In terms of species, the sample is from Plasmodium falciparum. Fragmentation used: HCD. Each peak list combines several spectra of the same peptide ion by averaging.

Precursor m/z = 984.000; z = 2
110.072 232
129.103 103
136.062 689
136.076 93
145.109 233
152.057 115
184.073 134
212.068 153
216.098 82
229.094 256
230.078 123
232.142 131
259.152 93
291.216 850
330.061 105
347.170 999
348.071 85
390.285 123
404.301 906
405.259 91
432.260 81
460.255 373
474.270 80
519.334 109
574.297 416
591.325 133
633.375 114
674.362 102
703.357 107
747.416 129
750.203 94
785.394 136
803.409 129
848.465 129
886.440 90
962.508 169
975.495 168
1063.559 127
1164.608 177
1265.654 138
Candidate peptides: {"[iTRAQ4plex]-SDINQTTTNTNNDLK[iTRAQ4plex]": "99%"}
Mods: an iTRAQ 4-plex tag on the N-terminus and an iTRAQ 4-plex tag on K15 | Intensity explained: 71% | Bond coverage: 14 of 14 | Order taken from the database: none
Peak identities: 347.170: b2, 404.301: y2, 291.216: y1, 574.297: b4, 460.255: b3, 229.094: NN internal, 145.109: intact tag, 1164.608: y9, 962.508: y7, 975.495: precursor-NH3++, 1265.654: y10, 785.394: b6-H2O, 232.142: b1, 747.416: y5, 848.465: y6, 803.409: b6, 1063.559: y8, 230.078: ND internal, 633.375: y4, 519.334: y3, 886.440: b7-H2O, 216.098: TN internal, 432.260: a3